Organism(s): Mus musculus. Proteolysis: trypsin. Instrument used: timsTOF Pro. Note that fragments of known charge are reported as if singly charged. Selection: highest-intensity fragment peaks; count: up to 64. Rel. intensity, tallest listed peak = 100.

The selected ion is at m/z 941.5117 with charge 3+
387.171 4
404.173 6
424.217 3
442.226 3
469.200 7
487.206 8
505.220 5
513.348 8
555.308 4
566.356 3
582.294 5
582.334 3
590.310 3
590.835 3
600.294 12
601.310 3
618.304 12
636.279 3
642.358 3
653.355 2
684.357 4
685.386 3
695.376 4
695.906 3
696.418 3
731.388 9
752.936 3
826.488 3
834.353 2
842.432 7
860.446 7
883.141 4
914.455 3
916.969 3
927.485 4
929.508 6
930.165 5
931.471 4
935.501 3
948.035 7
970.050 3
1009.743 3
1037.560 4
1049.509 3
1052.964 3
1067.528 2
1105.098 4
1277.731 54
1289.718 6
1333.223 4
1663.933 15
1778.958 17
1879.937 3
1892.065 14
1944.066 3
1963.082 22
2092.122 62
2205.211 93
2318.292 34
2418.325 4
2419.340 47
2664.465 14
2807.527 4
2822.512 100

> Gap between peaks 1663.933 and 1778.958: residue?
The gap equals 115.025 and corresponds to aspartate (D), which has a residue mass of 115.027.

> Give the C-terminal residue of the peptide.
Arginine (R)

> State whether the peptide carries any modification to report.
Yes. Modification list: carbamidomethylation on C13.

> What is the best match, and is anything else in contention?
SASGTTLLEALDC[Carbamidomethyl]ILPPTRPTDKPLR
Match confidence: 0.99
Could also be: none close

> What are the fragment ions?
  404.173 b5
  442.226 int PTDK
  487.206 b6-H2O
  505.220 b6
  513.348 y4
  582.334 y10-NH3 2+
  590.310 a7
  590.835 y10 2+
  600.294 b7-H2O
  618.304 b7
  695.906 y12 2+
  731.388 b8
  826.488 y7
  842.432 b9-H2O
  860.446 b9
  931.471 b10
  935.501 p-H2O 3+
  1037.560 y18-H2O 2+
  1277.731 y11
  1663.933 y14
  1778.958 y15
  1892.065 y16
  1963.082 y17
  2092.122 y18
  2205.211 y19
  2318.292 y20
  2419.340 y21
  2664.465 y24
  2822.512 p

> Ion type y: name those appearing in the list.
y4, y7, y10, y11, y12, y14, y15, y16, y17, y18, y19, y20, y21 and y24.